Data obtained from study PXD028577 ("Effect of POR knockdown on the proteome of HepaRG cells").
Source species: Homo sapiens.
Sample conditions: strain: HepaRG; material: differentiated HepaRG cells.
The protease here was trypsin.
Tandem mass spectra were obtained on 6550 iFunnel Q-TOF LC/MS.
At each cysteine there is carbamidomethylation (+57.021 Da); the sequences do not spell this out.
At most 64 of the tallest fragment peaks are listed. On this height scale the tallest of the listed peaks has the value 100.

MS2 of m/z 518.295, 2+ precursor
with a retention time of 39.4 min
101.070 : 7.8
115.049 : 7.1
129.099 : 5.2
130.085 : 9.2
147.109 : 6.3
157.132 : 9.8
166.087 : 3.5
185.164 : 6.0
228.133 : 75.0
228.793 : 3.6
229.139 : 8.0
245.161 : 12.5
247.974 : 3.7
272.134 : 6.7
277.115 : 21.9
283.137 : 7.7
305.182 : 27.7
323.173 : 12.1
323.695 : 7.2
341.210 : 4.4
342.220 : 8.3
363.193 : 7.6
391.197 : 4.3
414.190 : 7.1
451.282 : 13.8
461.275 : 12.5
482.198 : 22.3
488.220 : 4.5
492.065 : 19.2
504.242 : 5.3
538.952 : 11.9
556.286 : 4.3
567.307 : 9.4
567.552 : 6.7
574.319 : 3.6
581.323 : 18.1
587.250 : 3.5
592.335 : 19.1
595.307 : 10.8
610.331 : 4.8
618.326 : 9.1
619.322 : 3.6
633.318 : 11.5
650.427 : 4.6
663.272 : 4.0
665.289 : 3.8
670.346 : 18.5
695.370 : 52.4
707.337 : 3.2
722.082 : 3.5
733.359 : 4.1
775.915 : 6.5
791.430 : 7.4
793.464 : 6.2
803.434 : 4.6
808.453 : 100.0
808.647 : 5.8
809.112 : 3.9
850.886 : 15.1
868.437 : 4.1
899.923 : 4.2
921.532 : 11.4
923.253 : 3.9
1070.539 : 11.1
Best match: [Carbamyl]-AILNYIASK
Posterior probability: 80%
Lower-ranked matches: none found
Peak identities: 115.05 b1, 130.09 y1-17, 228.13 b2, 229.14 b2+i, 305.18 y3, 391.20 internal LNY, 461.28 y8^2, 581.32 y5, 618.33 b5, 695.37 y6, 791.43 y7-17, 808.45 y7, 921.53 y8